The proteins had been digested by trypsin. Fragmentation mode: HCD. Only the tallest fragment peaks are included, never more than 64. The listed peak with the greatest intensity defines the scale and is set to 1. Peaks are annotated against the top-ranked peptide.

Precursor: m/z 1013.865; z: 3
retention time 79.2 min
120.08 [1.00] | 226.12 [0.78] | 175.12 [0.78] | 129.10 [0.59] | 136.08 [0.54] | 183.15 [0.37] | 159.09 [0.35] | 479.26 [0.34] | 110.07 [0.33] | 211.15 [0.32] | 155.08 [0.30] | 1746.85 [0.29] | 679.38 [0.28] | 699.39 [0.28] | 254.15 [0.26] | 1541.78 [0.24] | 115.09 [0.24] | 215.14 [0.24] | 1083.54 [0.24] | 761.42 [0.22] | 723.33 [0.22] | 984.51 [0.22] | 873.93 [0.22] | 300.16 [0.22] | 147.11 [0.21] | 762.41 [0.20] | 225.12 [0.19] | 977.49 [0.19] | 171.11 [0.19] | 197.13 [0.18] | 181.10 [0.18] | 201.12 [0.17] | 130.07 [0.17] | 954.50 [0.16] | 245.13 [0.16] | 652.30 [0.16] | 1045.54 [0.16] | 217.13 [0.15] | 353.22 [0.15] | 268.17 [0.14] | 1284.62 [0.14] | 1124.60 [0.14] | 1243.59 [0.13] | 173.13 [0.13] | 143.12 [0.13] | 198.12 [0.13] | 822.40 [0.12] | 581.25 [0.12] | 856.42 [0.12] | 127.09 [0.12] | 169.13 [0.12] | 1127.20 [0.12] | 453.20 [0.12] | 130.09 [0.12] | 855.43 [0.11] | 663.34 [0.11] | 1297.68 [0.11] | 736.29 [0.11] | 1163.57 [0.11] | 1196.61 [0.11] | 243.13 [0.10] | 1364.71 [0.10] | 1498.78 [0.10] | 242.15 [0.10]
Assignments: 120.08 F immonium, 226.12 internal GAP, 129.10 y1-H2O, 136.08 Y immonium, 1541.78 y15, 1083.54 y11, 147.11 y1, 762.41 y8, 954.50 b9, 1124.60 b11, 130.09 y1-NH3, 855.43 b8, 663.34 y7, 1297.68 y13, 1196.61 y12, 1498.78 b15, 242.15 internal AAV
Likeliest peptide: KEVNNQAAVLGFVGAPFTLASYVVEGGSSK (confidence 90%)
Molecular formula: C137H215N35O43 | Share of listed intensity explained: 34% | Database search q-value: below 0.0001 | Neutral mass: 3038.573 Da | Order not shown by the fragments: K1-A8, L10-G11, F12-A15, P16-F17, A20-Y22, V24-S29